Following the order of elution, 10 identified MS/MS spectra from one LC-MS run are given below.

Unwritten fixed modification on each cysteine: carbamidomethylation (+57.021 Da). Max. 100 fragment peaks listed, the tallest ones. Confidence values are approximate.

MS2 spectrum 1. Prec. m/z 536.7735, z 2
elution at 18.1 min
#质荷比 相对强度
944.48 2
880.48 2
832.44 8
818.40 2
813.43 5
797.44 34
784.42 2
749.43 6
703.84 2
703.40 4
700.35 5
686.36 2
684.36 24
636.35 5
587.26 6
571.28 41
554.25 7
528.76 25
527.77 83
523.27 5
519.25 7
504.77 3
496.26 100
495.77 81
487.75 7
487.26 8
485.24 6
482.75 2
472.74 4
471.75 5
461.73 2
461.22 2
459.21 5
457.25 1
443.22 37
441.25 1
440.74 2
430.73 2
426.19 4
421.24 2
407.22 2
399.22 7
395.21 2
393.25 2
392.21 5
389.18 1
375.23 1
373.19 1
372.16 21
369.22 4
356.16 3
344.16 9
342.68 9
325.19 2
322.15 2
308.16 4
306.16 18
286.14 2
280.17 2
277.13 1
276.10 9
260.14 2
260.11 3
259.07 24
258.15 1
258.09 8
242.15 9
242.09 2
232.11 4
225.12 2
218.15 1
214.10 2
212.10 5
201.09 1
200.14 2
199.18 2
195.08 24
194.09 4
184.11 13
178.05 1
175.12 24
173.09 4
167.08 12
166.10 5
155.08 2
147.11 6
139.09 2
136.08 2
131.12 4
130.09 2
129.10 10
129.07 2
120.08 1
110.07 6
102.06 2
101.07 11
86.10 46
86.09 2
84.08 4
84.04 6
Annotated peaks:
y1 175.12
y2 306.16
y3 443.22
y4 571.28
y4++ 286.14
y5 684.36
y5++ 342.68
y6 797.44
y6++ 399.22
y7 944.48
y7++ 472.74
b2 276.10
b3 389.18
y3-NH3 426.19
y4-NH3 554.25
y7-CH4SO 880.48
y7-CH4SO++ 440.74
b2-CH4SO 212.10
b2-H2O 258.09
b2-NH3 259.07
b3-CH4SO 325.19
b3-NH3 372.16
b4-NH3 485.24
a1 101.07
parent-CH4SO++ 504.77
parent-H2O++ 527.77
int. LQ 242.15
Imm-Q-NH3 84.04
Imm-L/I 86.10
Imm-H 110.07
Suggested sequence: QM(ox)LLQHMR [almost certain]
PTMs: oxidation on M2

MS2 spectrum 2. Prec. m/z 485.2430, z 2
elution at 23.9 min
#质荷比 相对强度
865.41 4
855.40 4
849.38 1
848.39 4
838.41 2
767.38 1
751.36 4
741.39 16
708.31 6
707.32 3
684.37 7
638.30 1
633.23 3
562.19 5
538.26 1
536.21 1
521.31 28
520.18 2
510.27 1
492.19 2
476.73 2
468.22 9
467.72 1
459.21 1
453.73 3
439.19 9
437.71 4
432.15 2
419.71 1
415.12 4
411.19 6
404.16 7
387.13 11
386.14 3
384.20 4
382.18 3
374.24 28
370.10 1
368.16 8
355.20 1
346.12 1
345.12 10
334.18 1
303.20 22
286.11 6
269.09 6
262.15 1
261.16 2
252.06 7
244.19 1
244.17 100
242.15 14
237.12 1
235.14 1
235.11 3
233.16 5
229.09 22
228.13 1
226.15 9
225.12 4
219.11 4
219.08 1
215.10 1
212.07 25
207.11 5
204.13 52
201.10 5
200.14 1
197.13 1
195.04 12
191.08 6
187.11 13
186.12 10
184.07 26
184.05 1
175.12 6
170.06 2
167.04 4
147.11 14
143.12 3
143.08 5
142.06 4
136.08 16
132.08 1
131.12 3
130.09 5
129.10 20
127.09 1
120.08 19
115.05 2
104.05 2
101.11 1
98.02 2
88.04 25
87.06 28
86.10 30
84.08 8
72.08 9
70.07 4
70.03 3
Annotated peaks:
y1 147.11
y2 204.13
y3 303.20
y4 374.24
y5 521.31
y5++ 261.16
y6 684.37
y7 741.39
b2 229.09
b3 286.11
y1-H2O 129.10
y1-NH3 130.09
y2-H2O 186.12
y2-NH3 187.11
y6-NH3++ 334.18
y8-NH3 838.41
y8-NH3++ 419.71
b2-NH3 212.07
b3-NH3 269.09
b4-NH3 432.15
a1 87.06
a2 201.10
parent-NH3++ 476.73
int. FA 219.11
int. AVG 228.13
int. GYF 368.16
int. YFA 382.18
int. GYFA 439.19
Imm-V 72.08
Imm-K-NH3 84.08
Imm-K 101.11
Imm-F 120.08
Imm-Y 136.08
Suggested sequence: NNGYFAVGK [almost certain]
PTMs: none

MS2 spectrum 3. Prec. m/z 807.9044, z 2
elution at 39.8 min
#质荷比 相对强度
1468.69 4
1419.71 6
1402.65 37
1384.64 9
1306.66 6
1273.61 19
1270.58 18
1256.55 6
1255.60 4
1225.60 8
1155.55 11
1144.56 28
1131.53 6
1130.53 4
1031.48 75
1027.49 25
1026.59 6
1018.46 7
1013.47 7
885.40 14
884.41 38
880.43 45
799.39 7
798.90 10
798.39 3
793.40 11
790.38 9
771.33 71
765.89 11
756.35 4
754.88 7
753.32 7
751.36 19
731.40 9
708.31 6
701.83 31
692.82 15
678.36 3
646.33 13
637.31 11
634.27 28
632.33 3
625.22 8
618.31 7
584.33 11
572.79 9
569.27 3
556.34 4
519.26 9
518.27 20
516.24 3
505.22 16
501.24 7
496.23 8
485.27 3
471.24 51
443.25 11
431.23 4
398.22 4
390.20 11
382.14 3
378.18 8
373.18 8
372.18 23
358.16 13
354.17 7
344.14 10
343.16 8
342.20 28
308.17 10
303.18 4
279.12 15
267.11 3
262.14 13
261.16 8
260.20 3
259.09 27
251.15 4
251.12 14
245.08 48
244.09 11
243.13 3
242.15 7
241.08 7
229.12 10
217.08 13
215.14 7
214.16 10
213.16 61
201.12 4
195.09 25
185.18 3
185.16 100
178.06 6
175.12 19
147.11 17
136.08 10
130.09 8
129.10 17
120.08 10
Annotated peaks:
y1 147.11
y2 262.14
y3 390.20
y4 505.22
y5 634.27
y6 771.33
y7 884.41
y8 1031.48
y8++ 516.24
y9 1144.56
y9++ 572.79
y10 1273.61
y10++ 637.31
y11 1402.65
y11++ 701.83
y12++ 751.36
b2 213.16
b3 342.20
b4 471.24
b5 584.33
b6 731.40
b10 1225.60
b12 1468.69
y1-H2O 129.10
y1-NH3 130.09
y3-NH3 373.18
y6-H2O 753.32
y8-H2O 1013.47
y10-H2O 1255.60
y11-H2O 1384.64
y11-H2O++ 692.82
a2 185.16
a4 443.25
a5 556.34
parent-H2O++ 798.90
parent-NH3++ 799.39
int. VE-CO 201.12
int. EI-CO 215.14
int. VE 229.12
int. EE-H2O 241.08
int. EI 243.13
int. DQ 244.09
int. IH 251.15
int. EE 259.09
int. IF 261.16
int. HE 267.11
int. EEI-H2O 354.17
int. VEE 358.16
int. EEI 372.18
int. HED 382.14
int. FIH 398.22
Imm-F 120.08
Suggested sequence: LVEEIFIHEDQDK [almost certain]
PTMs: none
Probable co-eluting peptide: DEVDQFSFQSQQR, 2+, precursor 807.36. Ions: y1 175.12, b2 245.08, y2 303.18, b3 344.14, y3 431.23, y4 518.27, y6 793.40, y7 880.43, y8 1027.49, y9 1155.55, y10 1270.58

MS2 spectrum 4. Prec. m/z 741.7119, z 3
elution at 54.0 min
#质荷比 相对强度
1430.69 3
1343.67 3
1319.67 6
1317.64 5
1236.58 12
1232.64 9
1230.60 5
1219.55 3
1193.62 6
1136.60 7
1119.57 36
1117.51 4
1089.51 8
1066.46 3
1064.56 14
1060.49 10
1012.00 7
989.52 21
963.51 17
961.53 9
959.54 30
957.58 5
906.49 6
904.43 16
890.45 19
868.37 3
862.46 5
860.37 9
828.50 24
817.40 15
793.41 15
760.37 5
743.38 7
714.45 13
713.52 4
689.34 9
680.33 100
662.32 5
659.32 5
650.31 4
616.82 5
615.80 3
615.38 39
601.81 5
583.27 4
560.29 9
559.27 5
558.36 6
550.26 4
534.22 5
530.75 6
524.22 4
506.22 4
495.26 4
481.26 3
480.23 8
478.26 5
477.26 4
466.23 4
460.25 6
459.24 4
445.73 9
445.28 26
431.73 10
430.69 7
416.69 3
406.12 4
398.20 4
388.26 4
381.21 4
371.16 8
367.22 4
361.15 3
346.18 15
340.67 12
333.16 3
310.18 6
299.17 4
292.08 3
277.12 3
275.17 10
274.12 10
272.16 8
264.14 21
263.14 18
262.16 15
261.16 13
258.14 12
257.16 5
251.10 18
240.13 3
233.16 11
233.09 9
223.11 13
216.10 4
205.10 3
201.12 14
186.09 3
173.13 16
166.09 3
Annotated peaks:
y2 310.18
y5 583.27
y6 680.33
y6++ 340.67
y7 793.41
y8 906.49
y9 963.51
y10 1064.56
y19++ 1012.00
b2 201.12
b9++ 466.23
b10 1060.49
b10++ 530.75
b13 1317.64
b13++ 659.32
y6-H2O 662.32
b13-H2O++ 650.31
a2 173.13
int. VTG-H2O 240.13
int. VTG 258.14
int. TGL 272.16
int. PGSE 371.16
int. PDGK 398.20
int. PGSEY 534.22
Suggested sequence: LSPDGKGEFEVTGLIPGSEYK [almost certain]
PTMs: none

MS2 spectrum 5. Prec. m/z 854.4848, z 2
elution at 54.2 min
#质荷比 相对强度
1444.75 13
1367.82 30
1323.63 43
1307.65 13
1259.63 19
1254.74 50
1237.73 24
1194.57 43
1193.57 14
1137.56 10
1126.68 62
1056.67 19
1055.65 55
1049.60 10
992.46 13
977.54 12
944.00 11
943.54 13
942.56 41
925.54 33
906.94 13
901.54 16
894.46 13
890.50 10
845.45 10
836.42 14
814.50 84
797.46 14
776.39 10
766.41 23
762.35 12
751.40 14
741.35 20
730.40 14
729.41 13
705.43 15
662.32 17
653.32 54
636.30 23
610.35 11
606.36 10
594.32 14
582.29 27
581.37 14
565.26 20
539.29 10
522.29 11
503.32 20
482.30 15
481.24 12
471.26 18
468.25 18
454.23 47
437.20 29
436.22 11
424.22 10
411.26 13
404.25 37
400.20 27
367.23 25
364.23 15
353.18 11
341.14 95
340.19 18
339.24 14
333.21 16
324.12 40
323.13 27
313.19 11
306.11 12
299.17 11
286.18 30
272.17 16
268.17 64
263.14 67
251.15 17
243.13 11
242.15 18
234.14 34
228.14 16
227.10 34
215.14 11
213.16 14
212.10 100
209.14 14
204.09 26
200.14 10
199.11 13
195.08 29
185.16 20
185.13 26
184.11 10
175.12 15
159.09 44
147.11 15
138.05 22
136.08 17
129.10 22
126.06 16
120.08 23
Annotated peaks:
y1 147.11
y2 234.14
y3 333.21
y4 404.25
y5 503.32
y8 814.50
y9 942.56
y10 1055.65
y11 1126.68
y12 1254.74
y13 1367.82
y15++ 797.46
b2 212.10
b3 341.14
b4 454.23
b5 582.29
b6 653.32
b7 766.41
b8 894.46
y1-H2O 129.10
y9-NH3 925.54
b2-NH3 195.08
b3-H2O 323.13
b3-NH3 324.12
b4-H2O 436.22
b4-NH3 437.20
b5-NH3 565.26
b6-NH3 636.30
a2 184.11
int. AI 185.13
int. LV-CO 185.16
int. PT 199.11
int. LV 213.16
int. TL 215.14
int. PE 227.10
int. LQ 242.15
int. EL 243.13
int. LQA 313.19
int. PTLV 411.26
int. PELQ 468.25
int. PTLVA 482.30
int. PELQA 539.29
int. PTLVAV 581.37
Suggested sequence: NPELQAIQPTLVAVSK [almost certain]
PTMs: none

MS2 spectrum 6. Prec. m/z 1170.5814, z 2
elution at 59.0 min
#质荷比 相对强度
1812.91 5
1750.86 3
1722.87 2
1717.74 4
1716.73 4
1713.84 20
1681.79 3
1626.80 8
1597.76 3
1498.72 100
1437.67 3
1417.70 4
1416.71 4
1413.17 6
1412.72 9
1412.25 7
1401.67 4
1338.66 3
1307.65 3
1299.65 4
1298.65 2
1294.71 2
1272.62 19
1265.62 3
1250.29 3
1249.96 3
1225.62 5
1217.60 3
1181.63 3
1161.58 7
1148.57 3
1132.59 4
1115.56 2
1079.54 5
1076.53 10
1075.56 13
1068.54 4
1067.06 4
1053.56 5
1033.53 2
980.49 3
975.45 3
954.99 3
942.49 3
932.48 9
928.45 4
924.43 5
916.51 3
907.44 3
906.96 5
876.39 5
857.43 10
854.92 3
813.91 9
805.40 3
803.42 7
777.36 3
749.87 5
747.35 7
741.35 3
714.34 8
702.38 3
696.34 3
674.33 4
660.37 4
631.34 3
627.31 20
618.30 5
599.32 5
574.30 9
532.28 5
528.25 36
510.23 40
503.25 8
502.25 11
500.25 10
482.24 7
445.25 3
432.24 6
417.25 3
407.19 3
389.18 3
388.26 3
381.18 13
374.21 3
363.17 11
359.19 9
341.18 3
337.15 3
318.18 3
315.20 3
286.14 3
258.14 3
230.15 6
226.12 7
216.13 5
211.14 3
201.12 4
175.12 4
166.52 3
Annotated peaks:
y1 175.12
y3 432.24
y5 618.30
y6 747.35
y7 876.39
y8 975.45
y11 1272.62
y12 1401.67
y13 1498.72
y13++ 749.87
y14 1626.80
y14++ 813.91
y15 1713.84
y15++ 857.43
y16 1812.91
y16++ 906.96
y17++ 980.49
y19++ 1079.54
b4 381.18
b5 528.25
b6 627.31
b7 714.34
b10 1068.54
b16 1722.87
y13-NH3++ 741.35
y14-NH3++ 805.40
b4-H2O 363.17
b5-H2O 510.23
b7-H2O 696.34
b11-NH3 1148.57
b11-H2O++ 574.30
a5 500.25
a6 599.32
parent-H2O++ 1161.58
int. VT 201.12
int. SK 216.13
int. VSK 315.20
int. PTFVS 532.28
int. PTFVSK 660.37
Suggested sequence: (pyro)-QAPTFVSKPEPVTVEEGEWAR [almost certain]
PTMs: cyclisation to pyroglutamate on the N-terminus

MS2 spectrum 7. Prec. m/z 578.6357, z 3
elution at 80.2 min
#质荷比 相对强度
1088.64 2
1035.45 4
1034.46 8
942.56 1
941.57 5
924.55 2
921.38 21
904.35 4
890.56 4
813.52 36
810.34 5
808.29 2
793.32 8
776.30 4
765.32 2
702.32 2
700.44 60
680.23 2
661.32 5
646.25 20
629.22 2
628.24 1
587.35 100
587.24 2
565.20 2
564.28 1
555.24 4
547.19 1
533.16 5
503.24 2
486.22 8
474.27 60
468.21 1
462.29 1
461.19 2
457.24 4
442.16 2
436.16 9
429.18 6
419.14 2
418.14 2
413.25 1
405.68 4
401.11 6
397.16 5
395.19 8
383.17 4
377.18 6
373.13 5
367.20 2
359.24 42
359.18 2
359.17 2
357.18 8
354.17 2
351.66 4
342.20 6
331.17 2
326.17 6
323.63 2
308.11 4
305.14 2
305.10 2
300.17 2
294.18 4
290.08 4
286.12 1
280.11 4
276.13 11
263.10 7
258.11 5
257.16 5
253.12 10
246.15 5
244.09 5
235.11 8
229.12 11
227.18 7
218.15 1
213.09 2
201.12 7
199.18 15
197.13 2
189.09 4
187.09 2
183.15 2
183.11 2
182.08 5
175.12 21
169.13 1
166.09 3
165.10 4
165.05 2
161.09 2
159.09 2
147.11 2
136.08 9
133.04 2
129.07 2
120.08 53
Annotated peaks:
y1 175.12
y2 246.15
y3 359.24
y4 474.27
y5 587.35
y5++ 294.18
y6 700.44
y7 813.52
y8 941.57
y9 1088.64
b2 229.12
b3 357.18
b4 486.22
b5 646.25
b6 793.32
b7 921.38
b8 1034.46
y4-NH3 457.24
y6-NH3++ 342.20
y8-NH3 924.55
y8-H2O++ 462.29
b4-H2O 468.21
b5-H2O 628.24
b5-NH3 629.22
b6-NH3 776.30
b7-NH3 904.35
a2 201.12
int. LL-CO 199.18
int. LL 227.18
int. DQ 244.09
int. QE 258.11
int. FQ 276.13
int. CF-CO 280.11
int. EC 290.08
int. CF 308.11
int. DQE 373.13
int. QEC 418.14
int. CFQ 436.16
int. DQEC 533.16
int. QECF 565.20
Imm-F 120.08
Imm-C(cam) 133.04
Suggested sequence: IDQECFQLLIDLAR [almost certain]
PTMs: only the fixed ones

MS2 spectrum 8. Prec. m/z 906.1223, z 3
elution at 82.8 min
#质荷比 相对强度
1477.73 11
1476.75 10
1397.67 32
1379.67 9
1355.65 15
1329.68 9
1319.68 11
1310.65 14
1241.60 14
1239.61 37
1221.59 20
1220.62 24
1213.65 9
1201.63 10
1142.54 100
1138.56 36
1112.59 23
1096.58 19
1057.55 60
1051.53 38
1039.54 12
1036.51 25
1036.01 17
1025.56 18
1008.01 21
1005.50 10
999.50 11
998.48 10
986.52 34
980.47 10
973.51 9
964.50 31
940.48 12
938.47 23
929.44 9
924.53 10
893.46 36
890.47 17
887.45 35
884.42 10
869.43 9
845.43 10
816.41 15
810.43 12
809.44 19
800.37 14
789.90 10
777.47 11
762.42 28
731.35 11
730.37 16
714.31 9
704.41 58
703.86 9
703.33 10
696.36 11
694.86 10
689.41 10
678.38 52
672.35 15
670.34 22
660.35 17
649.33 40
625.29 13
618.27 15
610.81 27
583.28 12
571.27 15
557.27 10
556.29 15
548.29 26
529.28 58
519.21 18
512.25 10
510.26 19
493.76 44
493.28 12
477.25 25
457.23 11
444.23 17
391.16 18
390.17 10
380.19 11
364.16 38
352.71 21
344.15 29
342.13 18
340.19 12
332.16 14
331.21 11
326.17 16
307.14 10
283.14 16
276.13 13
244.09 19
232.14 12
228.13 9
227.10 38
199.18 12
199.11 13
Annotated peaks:
y2 307.14
y3 364.16
y4 477.25
y5 548.29
y6 649.33
y7 762.42
y8 893.46
y9 964.50
y10 1051.53
y11 1138.56
y12 1239.61
y13 1310.65
y14 1397.67
b7 703.33
b8 816.41
b9 887.45
b10 986.52
b11 1057.55
b12 1220.62
b13 1319.68
y12-H2O 1221.59
y14-H2O 1379.67
b9-H2O 869.43
b11-H2O 1039.54
Suggested sequence: SPTSTTQLAVAYVSATSSAMITALGCK [almost certain]
PTMs: only the fixed ones

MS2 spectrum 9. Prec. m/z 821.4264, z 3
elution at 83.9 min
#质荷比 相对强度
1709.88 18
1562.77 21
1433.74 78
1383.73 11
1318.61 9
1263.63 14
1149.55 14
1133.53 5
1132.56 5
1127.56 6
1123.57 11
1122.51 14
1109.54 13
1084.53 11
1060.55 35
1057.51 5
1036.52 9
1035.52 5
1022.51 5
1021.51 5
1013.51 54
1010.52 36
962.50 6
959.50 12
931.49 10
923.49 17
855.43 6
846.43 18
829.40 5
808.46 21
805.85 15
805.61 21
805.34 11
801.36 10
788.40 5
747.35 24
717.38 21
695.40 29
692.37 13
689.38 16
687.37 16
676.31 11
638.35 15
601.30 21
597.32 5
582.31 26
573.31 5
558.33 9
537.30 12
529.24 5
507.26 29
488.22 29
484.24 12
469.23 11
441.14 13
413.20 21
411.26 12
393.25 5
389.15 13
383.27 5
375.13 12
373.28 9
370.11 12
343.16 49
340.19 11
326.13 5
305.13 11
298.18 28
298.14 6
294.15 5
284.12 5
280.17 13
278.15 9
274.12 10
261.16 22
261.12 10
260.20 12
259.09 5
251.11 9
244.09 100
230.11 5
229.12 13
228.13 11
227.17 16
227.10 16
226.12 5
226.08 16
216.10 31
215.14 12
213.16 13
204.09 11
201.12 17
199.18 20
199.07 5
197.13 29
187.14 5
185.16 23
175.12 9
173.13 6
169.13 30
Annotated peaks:
y1 175.12
y5 689.38
y7 931.49
y8 1060.55
y11 1433.74
y11++ 717.38
y12 1562.77
y13 1709.88
y13++ 855.43
y15++ 962.50
b2 244.09
b3 343.16
y13-H2O++ 846.43
b2-H2O 226.08
b3-NH3 326.13
b10-NH3 1109.54
a2 216.10
int. PVT-H2O 280.17
int. PVT 298.18
int. PVTL 411.26
int. PVTLF 558.33
int. PVTLFE 687.37
Suggested sequence: NEVPVTLFEPYIEEIYTHLR [almost certain]
PTMs: none

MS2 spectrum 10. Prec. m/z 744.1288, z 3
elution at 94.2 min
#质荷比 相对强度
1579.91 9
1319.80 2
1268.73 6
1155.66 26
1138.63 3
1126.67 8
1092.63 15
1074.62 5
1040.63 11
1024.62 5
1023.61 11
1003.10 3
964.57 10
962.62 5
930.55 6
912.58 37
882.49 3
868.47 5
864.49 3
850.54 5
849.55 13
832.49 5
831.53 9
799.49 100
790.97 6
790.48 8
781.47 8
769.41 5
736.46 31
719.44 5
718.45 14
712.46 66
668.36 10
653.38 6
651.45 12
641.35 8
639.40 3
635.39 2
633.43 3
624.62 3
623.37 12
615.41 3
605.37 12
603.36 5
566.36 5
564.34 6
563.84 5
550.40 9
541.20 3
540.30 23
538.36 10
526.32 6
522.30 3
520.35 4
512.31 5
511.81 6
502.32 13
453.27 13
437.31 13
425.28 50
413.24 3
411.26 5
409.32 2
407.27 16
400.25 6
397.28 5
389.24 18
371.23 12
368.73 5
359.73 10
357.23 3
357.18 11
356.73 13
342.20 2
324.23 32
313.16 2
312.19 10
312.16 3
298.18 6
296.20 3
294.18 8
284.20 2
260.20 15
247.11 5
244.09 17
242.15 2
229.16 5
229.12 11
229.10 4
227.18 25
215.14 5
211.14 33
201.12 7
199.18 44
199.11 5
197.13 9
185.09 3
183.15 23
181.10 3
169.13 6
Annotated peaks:
y2 260.20
y3 389.24
y4 502.32
y5 615.41
y6 712.46
y6++ 356.73
y7 799.49
y7++ 400.25
y8 912.58
y9 1040.63
y10 1155.66
b2 227.18
b3 324.23
b4 437.31
b5 550.40
b6 651.45
b8 849.55
b9 962.62
y3-H2O 371.23
y9-NH3 1023.61
y9-H2O++ 511.81
y9-NH3++ 512.31
y10-NH3 1138.63
b6-H2O 633.43
b8-H2O 831.53
a2 199.18
a4 409.32
int. TP-H2O 181.10
int. LP-CO 183.15
int. SP 185.09
int. LT-H2O 197.13
int. TP 199.11
int. LS 201.12
int. LP 211.14
int. LT 215.14
int. LD 229.12
int. QL 242.15
int. DQ 244.09
int. LTP-H2O 294.18
int. LSP 298.18
int. LTP 312.19
int. LLD 342.20
int. LDQ 357.18
int. LSPL 411.26
int. LTPT 413.24
int. PLLT 425.28
int. PLIE 453.27
int. PTLLD 540.30
int. PLIEL 566.36
int. PTLLDQ 668.36
Suggested sequence: LLPLLTPTLLDQLSPLIELK [almost certain]
PTMs: none

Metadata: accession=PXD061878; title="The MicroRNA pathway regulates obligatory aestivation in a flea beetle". Organism: Psylliodes chrysocephalus. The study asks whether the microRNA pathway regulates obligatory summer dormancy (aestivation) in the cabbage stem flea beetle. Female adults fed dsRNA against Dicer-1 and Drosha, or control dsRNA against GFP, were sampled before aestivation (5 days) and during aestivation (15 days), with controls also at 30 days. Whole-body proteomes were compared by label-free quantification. The sample: material: whole body, adult females (pool of 4). Proteolysis was carried out with trypsin. Spectra were recorded on Q Exactive using HCD fragmentation.